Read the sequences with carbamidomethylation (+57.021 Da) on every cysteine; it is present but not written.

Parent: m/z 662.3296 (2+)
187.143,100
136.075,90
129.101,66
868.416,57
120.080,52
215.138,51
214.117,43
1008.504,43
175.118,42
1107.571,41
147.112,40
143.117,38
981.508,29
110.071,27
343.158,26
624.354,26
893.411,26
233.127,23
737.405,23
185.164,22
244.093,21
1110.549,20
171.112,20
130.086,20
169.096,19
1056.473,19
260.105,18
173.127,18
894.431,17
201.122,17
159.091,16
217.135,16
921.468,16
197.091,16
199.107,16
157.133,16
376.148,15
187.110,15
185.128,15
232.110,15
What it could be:
- VNEIMEQYGLK: very likely, 90%
Mods: none
Formula: C58H94N14O19S
Theoretical neutral mass: 1322.6540 Da
Matched intensity: 34%
Bond coverage: 4 of 10
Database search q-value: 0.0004
Measured neutral mass: 1322.645 Da
Fragment assignments:
mz,ion
147.11,y1
868.42,y7
981.51,y8
1110.55,y9
214.12,b2
343.16,b3
129.10,y1-H2O
130.09,y1-NH3
197.09,b2-NH3
136.08,immonium Y

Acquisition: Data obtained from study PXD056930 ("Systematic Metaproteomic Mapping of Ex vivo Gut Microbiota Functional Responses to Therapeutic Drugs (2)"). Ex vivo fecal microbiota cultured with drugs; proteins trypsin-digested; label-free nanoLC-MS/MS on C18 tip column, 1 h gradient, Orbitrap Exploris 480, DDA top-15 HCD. Recorded for this sample: organism: human gut metagenome; material: feces (ex vivo cultured gut microbiota). The sample was digested using trypsin. Fragmentation by HCD; spectra measured on Orbitrap Exploris 480.